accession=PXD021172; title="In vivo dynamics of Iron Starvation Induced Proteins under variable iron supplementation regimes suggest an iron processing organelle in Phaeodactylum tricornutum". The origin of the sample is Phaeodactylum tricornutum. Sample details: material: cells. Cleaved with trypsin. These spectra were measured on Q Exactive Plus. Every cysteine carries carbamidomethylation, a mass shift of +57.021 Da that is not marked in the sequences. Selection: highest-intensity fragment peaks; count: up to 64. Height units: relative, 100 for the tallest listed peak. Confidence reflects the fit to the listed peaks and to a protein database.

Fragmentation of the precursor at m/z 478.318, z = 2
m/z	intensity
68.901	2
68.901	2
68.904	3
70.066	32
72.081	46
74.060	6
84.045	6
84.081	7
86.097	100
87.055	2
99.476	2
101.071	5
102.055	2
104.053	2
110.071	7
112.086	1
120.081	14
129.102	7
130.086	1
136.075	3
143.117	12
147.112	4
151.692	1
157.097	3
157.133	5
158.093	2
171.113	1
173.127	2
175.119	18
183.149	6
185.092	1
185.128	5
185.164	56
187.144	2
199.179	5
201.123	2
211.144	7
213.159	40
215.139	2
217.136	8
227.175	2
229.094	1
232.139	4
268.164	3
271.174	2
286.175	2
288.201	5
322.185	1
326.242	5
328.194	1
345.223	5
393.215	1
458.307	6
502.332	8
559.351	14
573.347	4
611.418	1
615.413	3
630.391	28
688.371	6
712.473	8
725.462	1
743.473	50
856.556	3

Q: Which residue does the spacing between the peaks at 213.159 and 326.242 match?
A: A difference of 113.083 is observed; it matches leucine or isoleucine (L/I), residue mass 113.084.

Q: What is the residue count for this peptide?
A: Number of residues: 9.

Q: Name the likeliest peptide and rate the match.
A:
1. VLLATLLGR: 99%

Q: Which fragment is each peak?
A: immonium V 72.08 | immonium T 74.06 | immonium L/I 86.10 | immonium R-NH3 112.09 | int. LG-CO 143.12 | int. LA-CO 157.13 | y1-NH3 158.09 | int. LG 171.11 | y1 175.12 | int. LA 185.13 | a2 185.16 | int. TL-CO 187.14 | int. LL-CO 199.18 | b2 213.16 | int. TL 215.14 | int. LL 227.18 | y2 232.14 | int. LAT-H2O 268.16 | y5-H2O++ 271.17 | int. LAT 286.18 | b3 326.24 | y3-NH3 328.19 | y3 345.22 | y4 458.31 | y5 559.35 | y6 630.39 | y7-H2O 725.46 | y7 743.47 | y8 856.56

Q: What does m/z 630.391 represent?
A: The signal at m/z 630.391 corresponds to y6, namely the last 6 residues (ATLLGR), charge 1+.

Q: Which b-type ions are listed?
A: b2 and b3.

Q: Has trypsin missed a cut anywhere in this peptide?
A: No, none.

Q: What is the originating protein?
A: Uncharacterized protein (PTTT1_LOCUS13474, A0A8J9SSF6), residues 401 to 409.